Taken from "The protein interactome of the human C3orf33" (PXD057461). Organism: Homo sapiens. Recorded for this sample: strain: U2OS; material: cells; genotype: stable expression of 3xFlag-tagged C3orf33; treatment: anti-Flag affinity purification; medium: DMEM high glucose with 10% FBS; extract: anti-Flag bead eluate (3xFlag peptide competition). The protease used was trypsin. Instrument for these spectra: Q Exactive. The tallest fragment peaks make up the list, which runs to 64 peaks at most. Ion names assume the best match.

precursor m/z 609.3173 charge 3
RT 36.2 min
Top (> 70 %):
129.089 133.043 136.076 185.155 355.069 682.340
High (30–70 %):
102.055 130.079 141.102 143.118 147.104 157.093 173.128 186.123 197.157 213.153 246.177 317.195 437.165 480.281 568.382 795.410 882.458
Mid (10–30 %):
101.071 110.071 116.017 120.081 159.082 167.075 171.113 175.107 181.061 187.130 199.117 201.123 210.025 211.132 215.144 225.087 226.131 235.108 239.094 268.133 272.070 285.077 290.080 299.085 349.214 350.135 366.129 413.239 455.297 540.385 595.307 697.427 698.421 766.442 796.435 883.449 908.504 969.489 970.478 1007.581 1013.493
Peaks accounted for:
* 246.177 = y2+ +VK
* 480.281 = y4+ +YA
* 595.307 = y5+ +D
* 682.340 = y6+ +S
* 882.458 = y8+ +SI
* 969.489 = y9+ +S
* 186.123 = b1+ +(cam)-K
* 455.297 = b4+ +VIG
* 568.382 = b5+ +I
* 697.427 = b6+ +E
* 349.214 = b6++
* 1013.493 = b9-H2O+
* 540.385 = a5+
* 350.135 = int(DYA)
* 366.129 = int(SDY)
* 413.239 = int(IGIE)
* 437.165 = int(SDYA)
* 102.055 = imm(E)
* 133.043 = imm(C(cam))
* 136.076 = imm(Y)
Putative peptide: (cam)-KVIGIEC(cam)SSISDYAVK
Conf.: more likely than not, 75%
Runners-up: K(cam)VIGIEC(cam)SSISDYAVK (less likely, 15%)
The doubt is over which residue is modified.
Source protein: Protein arginine N-methyltransferase 1 (PRMT1, Q99873)
Location: 113-128
Species: Homo sapiens
Neutral mass: 1824.930 Da